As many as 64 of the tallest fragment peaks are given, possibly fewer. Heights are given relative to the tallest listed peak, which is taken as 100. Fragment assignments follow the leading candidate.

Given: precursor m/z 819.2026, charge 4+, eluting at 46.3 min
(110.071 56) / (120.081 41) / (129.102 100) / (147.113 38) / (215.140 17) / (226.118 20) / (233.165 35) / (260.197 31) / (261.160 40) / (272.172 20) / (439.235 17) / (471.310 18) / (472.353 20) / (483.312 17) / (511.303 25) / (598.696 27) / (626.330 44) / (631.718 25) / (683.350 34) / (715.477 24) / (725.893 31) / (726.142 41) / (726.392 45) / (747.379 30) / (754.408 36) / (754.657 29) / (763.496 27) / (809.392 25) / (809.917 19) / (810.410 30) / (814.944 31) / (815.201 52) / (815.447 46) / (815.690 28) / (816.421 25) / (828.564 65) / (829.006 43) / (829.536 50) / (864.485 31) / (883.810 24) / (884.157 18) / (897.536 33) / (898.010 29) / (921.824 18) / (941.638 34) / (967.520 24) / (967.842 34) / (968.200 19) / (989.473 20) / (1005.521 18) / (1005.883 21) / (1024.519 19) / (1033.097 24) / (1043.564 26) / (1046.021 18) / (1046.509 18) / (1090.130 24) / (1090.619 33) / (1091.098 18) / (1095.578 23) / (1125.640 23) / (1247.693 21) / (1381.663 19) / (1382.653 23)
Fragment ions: 110.071 is H immonium, 120.081 is F immonium, 129.102 is y1-H2O+, 147.113 is y1+, 233.165 is a2+, 260.197 is y2+, 261.160 is b2+, 439.235 is b8++, 472.353 is y4+, 483.312 is a4+, 511.303 is b4+, 598.696 is y16+++, 626.330 is b5+, 631.718 is y17+++, 683.350 is b6+, 715.477 is y6+, 725.893 is y27++++, 726.142 is y27++++ isotope, 726.392 is y27++++ 2nd isotope, 763.496 is y14++, 809.392 is b15++, 814.944 is prec-NH3++++, 815.201 is prec-NH3++++ isotope, 815.447 is prec-NH3++++ 2nd isotope, 828.564 is y7+, 829.006 is y15++, 864.485 is y24+++, 897.536 is y16++, 921.824 is y26+++, 941.638 is y8+, 967.520 is y27+++, 989.473 is b19++, 1005.521 is b28+++, 1024.519 is b9+, 1033.097 is y19++, 1046.021 is b20++, 1090.130 is y20++, 1095.578 is b10+, 1125.640 is y21++, 1247.693 is y23++, 1381.663 is b13+
Proposed peptide: FLLHDGPPFANGDVHMGTALNKILKDLVLK (very high)
Modified residues: none | Molecular formula: C151H241N39O40S | Calculated monoisotopic mass: 3272.7744 Da | Share of listed intensity explained: 69% | Bonds covered: 22 of 29 | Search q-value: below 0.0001 | Protein match: Isoleucine--tRNA ligase (ileS, B2UM84) | Neutral mass: 3272.781 Da

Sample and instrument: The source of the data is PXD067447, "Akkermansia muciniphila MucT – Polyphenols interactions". The sample is from Akkermansia muciniphila ATCC BAA-835. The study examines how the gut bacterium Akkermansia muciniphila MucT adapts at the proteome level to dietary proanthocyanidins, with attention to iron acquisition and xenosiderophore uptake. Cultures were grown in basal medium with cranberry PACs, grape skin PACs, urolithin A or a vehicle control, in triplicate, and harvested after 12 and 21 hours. Sample conditions: strain: MucT (ATCC BAA-835); material: cells; medium: basal medium; treatment: vehicle control; time: 21 h. Digestion enzyme: trypsin. Note that the data were acquired on Orbitrap Exploris 480 with HCD fragmentation.